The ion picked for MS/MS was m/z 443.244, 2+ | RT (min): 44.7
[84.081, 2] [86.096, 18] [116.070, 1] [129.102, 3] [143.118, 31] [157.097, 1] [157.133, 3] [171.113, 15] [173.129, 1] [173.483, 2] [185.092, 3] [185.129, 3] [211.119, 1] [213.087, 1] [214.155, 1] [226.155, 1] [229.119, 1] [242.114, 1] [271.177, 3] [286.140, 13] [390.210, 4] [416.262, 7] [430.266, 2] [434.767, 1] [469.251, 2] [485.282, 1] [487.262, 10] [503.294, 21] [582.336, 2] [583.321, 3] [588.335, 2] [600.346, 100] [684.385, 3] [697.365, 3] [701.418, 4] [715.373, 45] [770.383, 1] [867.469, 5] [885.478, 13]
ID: GLDPSGARL - almost certain
Theoretical neutral mass: 884.4716 Da
Intensity explained: 85%
Precursor neutral mass: 884.473 Da
Ion assignments: y_6 (600.346); y_7 (715.373); a_2 (143.118); y_5 (503.294); immonium L/I (86.096); b_2 (171.113); p (885.478); b_3 (286.140); y_4 (416.262); y_2-NH3 (271.177); internal PS (185.092); y_7-H2O (697.365); y_6-NH3 (583.321); y_6-H2O (582.336); internal PSGAR (469.251); internal PS-CO (157.097); internal DP (213.087); y_5-H2O (485.282); internal LD (229.119); internal PSG (242.114)

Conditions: Organism of origin: Homo sapiens. The sample: run type: fraction series; strain: SK-N-MC expressing HLA-A*02:01; material: cells; health: Ewing sarcoma; treatment: untreated; extract: HLA class I peptides (bb7.2 immunoprecipitation); fraction: 6. Was there a digestion step? No, the peptides were measured without protease treatment. Instrument = Orbitrap Fusion.